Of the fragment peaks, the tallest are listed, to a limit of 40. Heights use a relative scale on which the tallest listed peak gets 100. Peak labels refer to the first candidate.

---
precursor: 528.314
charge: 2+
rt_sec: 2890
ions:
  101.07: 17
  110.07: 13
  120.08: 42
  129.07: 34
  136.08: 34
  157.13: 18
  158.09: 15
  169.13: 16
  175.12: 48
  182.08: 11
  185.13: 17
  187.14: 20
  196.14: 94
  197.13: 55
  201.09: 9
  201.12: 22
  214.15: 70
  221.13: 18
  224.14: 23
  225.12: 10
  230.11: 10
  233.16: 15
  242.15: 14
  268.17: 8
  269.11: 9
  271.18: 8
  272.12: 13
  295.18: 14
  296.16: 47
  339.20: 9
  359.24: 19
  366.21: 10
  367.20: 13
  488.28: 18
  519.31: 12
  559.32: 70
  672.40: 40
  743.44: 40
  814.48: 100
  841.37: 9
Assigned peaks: 175.12 (y1), 359.24 (y3), 488.28 (y4), 559.32 (y5), 672.40 (y6), 743.44 (y7), 814.48 (y8), 242.15 (b2), 158.09 (y1-NH3), 271.18 (y2-NH3), 224.14 (b2-H2O), 225.12 (b2-NH3), 295.18 (b3-H2O), 296.16 (b3-NH3), 366.21 (b4-H2O), 367.20 (b4-NH3), 101.07 (a1), 214.15 (a2), 519.31 (precursor-H2O++), 157.13 (internal-IA-CO), 185.13 (internal-IA), 201.09 (internal-AE), 272.12 (internal-AEA)
First choice: QIAAIAEALR
How sure: near certain, 99%
Modified residues: none | Formula: C46H82N14O14 | Monoisotopic mass: 1054.6135 Da | Matched intensity: 61% | Cleavages seen: 7 of 9 | Cleavage: one end was not made by the enzyme | Order not fixed by the main ion series: Q1-I2, A8-L9

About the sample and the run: Organism: Synechococcus elongatus PCC 7942 = FACHB-805. The study examines how thylakoid membranes and photosynthetic complexes are formed in the cyanobacterium Synechococcus elongatus PCC 7942. Thylakoid biogenesis was modulated by light: cultures were grown 14 days under growth light or high light, then the high-light culture was moved to low light for 5 days. Thylakoid membrane proteomes were compared across these stages by label-free quantification. Sample details: strain: PCC 7942; material: isolated thylakoid membranes; genotype: wild type; medium: BG11; treatment: growth light (40 µmol photons m-2 s-1); time: 14 days. Protein cleavage by trypsin. Instrument of acquisition: Q Exactive.